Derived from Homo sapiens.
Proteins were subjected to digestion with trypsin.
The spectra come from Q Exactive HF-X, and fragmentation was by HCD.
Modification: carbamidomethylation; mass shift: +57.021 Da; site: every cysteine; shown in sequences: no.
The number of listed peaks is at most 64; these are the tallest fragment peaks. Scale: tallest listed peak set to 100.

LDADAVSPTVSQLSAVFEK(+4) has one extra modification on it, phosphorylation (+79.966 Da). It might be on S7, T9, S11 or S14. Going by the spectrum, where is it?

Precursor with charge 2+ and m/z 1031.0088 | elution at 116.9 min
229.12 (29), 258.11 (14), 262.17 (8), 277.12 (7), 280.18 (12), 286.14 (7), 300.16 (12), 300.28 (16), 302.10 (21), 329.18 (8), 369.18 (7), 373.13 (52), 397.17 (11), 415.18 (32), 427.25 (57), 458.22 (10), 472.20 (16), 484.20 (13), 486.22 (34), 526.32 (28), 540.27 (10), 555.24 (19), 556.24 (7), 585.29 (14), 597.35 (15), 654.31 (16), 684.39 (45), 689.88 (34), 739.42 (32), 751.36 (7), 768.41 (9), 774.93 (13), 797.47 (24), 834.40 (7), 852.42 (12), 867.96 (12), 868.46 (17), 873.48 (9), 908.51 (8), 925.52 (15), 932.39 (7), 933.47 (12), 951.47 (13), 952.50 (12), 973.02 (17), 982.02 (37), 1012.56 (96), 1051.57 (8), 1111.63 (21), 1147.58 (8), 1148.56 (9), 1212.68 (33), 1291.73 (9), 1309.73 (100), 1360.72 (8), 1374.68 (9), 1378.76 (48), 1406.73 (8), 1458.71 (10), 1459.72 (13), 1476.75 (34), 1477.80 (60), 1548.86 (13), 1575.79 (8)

Site = S7; peptide = LDADAVS(ph)PTVSQLSAVFEK(+4). Fits S7, not T9: y11 at 1212.68 and y12 at 1309.73. Supporting ion data: y9 at 1012.56, y11 at 1212.68 and y12 at 1309.73. Fit: S7, not S11. Ion evidence (y6 at 684.39, y9 at 1012.56 and y12 at 1309.73) fits S7, not S14.

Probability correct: 0.99
Fragment assignments: b2 = 229.12 | int(ADA) = 258.11 | y2-H2O = 262.17 | int(FE) = 277.12 | y2 = 280.18 | int(DAV) = 286.14 | b3 = 300.16 | int(DAD) = 302.10 | int(SQL) = 329.18 | int(DADA) = 373.13 | b4-H2O = 397.17 | b4 = 415.18 | y3 = 427.25 | a5 = 458.22 | b5 = 486.22 | y4 = 526.32 | b6 = 585.29 | y5 = 597.35 | b7-H3PO4 = 654.31 | y6 = 684.39 | y13-H3PO4^2 = 689.88 | y14-H3PO4^2 = 739.42 | b8-H3PO4 = 751.36 | y15-H3PO4^2 = 774.93 | y7 = 797.47 | b9-H3PO4 = 852.42 | y17-H3PO4^2 = 867.96 | y17-H3PO4^2+i = 868.46 | y8-NH3 = 908.51 | y8 = 925.52 | b9-H2O = 932.39 | precursor-H3PO4^2 = 982.02 | y9 = 1012.56 | y10 = 1111.63 | y11 = 1212.68 | y12-H2O = 1291.73 | y12 = 1309.73 | y13-H3PO4 = 1378.76 | y13-H2O = 1458.71 | y13-NH3 = 1459.72 | y15-H3PO4 = 1548.86 | y14 = 1575.79